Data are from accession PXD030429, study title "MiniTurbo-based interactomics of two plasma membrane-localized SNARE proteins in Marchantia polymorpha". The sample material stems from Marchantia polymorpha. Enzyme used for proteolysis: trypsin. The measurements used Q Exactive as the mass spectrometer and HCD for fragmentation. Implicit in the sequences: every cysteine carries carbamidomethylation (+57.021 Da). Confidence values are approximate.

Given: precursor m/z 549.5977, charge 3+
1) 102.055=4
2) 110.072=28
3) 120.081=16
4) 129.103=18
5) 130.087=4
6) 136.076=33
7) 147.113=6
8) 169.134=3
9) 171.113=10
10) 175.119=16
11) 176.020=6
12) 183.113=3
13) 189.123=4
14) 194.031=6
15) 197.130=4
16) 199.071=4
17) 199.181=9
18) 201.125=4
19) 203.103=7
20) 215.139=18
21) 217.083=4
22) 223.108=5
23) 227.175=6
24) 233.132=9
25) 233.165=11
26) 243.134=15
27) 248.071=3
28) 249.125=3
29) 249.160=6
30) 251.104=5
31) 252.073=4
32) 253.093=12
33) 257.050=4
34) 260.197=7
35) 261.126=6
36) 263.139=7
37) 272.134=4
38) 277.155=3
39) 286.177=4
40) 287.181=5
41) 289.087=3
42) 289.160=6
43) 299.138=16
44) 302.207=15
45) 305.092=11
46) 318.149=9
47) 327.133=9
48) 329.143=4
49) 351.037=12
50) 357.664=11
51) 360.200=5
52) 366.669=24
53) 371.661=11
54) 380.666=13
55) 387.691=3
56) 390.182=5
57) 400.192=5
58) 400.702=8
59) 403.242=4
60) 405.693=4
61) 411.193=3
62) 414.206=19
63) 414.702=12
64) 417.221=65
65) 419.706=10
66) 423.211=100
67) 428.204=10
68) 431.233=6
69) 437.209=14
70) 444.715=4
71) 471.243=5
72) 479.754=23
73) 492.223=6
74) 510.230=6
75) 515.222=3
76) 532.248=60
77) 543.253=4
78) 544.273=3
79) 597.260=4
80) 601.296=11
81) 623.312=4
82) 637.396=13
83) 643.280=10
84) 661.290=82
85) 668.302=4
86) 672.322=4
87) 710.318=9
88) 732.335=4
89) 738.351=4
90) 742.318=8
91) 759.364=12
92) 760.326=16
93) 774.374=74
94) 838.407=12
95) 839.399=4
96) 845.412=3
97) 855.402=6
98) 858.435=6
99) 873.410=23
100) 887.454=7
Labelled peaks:
- y1 +R, 175.12
- y2 +N, 289.16
- y3 +A, 360.20
- y4 +G, 417.22
- y5 +D, 532.25
- y6 +E, 661.29
- y7 +L, 774.37
- y7^2+, 387.69
- y8 +I, 887.45
- b2 +HD, 253.09
- b4 +KE, 510.23
- b5 +S, 597.26
- b5^2+, 299.14
- b6 +Y, 760.33
- b6^2+, 380.67
- b7 +I, 873.41
- b7^2+, 437.21
- y2-17, 272.13
- y4-17, 400.19
- y5-17, 515.22
- y6-18, 643.28
- b4-18, 492.22
- b6-18, 742.32
- b6-18^2+, 371.66
- b7-18, 855.40
- b7-18^2+, 428.20
- a6, 732.34
- a7, 845.41
- int ES-18, 199.07
- int IL-28, 199.18
- int LE-28, 215.14
- int ES, 217.08
- int SY-28, 223.11
- int IL, 227.18
- int LE, 243.13
- int YI-28, 249.16
- int SY, 251.10
- int YI, 277.16
- int ILED, 471.24
- imm E, 102.06
- imm H, 110.07
- imm Y, 136.08
Assignment: HDKESYILEDGANR
Est. probability: 0.99
Other possibilities: nothing close
Mods: none | Molecular formula: C69H107N21O26 | Monoisotopic mass: 1645.7696 Da | Bond coverage: 11 of 13 | Measured neutral mass: 1645.771 Da | Order not fixed by the main ion series: H1-D2, K3-E4